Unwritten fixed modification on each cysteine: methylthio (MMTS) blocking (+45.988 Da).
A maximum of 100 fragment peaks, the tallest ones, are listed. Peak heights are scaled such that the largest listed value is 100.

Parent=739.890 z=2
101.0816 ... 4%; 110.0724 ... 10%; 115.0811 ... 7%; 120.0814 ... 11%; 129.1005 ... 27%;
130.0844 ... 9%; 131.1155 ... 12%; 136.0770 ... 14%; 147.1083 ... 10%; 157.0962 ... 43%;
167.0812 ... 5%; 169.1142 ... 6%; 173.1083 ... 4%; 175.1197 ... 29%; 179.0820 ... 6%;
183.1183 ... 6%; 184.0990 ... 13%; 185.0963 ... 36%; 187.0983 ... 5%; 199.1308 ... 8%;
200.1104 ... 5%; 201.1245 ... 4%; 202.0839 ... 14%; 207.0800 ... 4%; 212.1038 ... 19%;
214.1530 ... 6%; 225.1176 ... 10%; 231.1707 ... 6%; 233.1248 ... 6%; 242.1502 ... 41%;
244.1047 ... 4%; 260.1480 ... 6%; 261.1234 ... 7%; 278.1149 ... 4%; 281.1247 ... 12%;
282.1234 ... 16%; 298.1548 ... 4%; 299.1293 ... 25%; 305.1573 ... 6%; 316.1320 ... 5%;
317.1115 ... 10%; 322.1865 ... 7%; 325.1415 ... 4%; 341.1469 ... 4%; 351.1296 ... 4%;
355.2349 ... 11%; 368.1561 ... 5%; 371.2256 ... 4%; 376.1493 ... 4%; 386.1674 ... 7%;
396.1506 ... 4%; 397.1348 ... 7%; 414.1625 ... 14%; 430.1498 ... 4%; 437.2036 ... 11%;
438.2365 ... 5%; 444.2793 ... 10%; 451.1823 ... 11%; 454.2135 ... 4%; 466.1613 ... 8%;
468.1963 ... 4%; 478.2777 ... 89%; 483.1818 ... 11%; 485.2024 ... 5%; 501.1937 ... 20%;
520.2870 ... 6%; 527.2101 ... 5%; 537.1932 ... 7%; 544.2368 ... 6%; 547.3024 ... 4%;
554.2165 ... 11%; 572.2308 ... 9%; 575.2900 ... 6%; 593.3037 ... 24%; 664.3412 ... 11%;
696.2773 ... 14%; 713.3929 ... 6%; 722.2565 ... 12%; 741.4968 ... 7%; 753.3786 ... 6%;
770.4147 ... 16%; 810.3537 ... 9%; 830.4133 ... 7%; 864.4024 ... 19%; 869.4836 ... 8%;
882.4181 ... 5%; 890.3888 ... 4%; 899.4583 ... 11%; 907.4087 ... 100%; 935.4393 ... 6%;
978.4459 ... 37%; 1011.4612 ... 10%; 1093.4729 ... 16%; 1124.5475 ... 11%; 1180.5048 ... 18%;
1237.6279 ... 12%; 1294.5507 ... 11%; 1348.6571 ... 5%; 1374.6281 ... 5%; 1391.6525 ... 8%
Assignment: IQIIEEGEEYKK - probable
Modified residues: none
Elemental formula: C66H107N15O23
Protein match: Clathrin light chain (KY290_014579, A0ABQ7VQ63)
Species: Solanum tuberosum
Neutral mass: 1477.765 Da
Stretches of unproven order: I1-Q2, G7-K12
Matched peaks: 242.1502 -> b2 | 864.4024 -> y7-18 | 136.0770 -> imm. Y | 1237.6279 -> y10 | 1124.5475 -> y9 | 355.2349 -> b3 | 1011.4612 -> y8 | 130.0844 -> y1-17 | 753.3786 -> y6 | 214.1530 -> a2 | 1348.6571 -> y11-17 | 882.4181 -> y7

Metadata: Source species: Solanum tuberosum. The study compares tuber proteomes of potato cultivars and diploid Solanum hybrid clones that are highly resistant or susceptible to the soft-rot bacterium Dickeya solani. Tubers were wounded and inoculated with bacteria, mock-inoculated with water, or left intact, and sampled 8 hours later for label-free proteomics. Sample details: material: tuber tissue. The protease used was trypsin. Acquired on Q Exactive.